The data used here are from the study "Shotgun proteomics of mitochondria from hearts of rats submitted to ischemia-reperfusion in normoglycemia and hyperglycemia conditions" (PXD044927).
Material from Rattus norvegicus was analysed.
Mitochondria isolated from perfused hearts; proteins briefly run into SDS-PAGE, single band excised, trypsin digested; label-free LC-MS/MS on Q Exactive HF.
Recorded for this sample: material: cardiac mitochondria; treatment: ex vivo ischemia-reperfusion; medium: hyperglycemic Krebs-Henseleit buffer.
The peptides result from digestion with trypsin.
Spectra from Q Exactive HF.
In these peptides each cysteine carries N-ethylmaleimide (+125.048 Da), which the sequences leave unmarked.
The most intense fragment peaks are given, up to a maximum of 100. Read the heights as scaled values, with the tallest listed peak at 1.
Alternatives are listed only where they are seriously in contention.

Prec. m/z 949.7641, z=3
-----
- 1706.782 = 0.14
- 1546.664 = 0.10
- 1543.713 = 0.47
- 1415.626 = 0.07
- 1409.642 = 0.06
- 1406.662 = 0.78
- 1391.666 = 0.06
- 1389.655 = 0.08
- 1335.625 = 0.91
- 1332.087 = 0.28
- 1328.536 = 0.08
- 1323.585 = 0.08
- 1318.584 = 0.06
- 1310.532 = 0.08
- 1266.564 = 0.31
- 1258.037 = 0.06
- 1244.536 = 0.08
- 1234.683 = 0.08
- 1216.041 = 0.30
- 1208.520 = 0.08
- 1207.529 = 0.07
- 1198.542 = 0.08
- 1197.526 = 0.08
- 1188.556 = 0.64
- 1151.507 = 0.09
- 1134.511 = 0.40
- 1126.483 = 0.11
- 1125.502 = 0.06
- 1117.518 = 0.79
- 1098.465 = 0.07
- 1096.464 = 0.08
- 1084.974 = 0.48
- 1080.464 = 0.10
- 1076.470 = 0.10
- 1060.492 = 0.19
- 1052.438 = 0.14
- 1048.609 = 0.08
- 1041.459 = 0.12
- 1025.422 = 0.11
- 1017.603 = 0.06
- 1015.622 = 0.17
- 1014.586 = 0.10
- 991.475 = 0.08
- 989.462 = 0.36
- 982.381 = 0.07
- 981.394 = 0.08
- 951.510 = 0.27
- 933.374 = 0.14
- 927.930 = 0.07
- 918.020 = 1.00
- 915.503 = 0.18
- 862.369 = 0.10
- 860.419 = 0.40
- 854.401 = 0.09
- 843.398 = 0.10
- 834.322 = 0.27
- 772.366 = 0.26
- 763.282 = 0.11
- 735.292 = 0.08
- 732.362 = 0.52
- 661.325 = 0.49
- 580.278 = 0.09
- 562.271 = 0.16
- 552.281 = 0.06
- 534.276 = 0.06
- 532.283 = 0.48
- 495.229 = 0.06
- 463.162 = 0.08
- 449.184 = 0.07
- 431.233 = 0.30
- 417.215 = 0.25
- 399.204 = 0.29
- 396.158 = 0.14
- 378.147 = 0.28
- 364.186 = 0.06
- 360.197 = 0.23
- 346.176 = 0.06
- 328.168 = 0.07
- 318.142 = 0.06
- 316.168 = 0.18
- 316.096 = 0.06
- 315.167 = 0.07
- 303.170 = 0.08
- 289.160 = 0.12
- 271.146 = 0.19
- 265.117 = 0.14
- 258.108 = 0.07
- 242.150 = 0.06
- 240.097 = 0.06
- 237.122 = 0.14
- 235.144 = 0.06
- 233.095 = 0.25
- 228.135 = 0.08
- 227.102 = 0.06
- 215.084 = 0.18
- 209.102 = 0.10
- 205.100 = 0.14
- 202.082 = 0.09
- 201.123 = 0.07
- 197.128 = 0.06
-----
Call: AIMTYVSCFYHAFAGAEQAETAANR
ID confidence: 0.99
PTMs: only the fixed ones
Elemental formula: C126H183N33O39S2
Monoisotopic mass: 2846.2792 Da
Share of listed intensity explained: 69%
Bonds covered: 21 of 24
Order not shown by the fragments: A1-I2, C8-F9, N24-R25
Fragment annotation: 289.160 is y2, 360.197 is y3, 431.233 is y4, 532.283 is y5, 661.325 is y6, 732.362 is y7, 860.419 is y8, 989.462 is y9, 495.229 is y9(2+), 1060.492 is y10, 1117.518 is y11, 1188.556 is y12, 1335.625 is y13, 1406.662 is y14, 1543.713 is y15, 772.366 is y15(2+), 1706.782 is y16, 1041.459 is y18(2+), 1084.974 is y19(2+), 1134.511 is y20(2+), 1216.041 is y21(2+), 1266.564 is y22(2+), 1332.087 is y23(2+), 316.168 is b3, 417.215 is b4, 580.278 is b5, 1244.536 is b22(2+), 843.398 is y8-NH3, 1076.470 is y19-NH3(2+), 1125.502 is y20-H2O(2+), 1207.529 is y21-NH3(2+), 1258.037 is y22-NH3(2+), 399.204 is b4-H2O, 562.271 is b5-H2O, 552.281 is a5, 205.100 is internal MT-CO, 209.102 is internal HA, 215.084 is internal MT-H2O, 233.095 is internal MT, 237.122 is internal TY-CO, 240.097 is internal EQ-H2O, 258.108 is internal EQ, 265.117 is internal TY, 316.096 is internal SC, 328.168 is internal IMT-H2O, 346.176 is internal IMT, 364.186 is internal TYV, 378.147 is internal MTY-H2O, 396.158 is internal MTY, 463.162 is internal SCF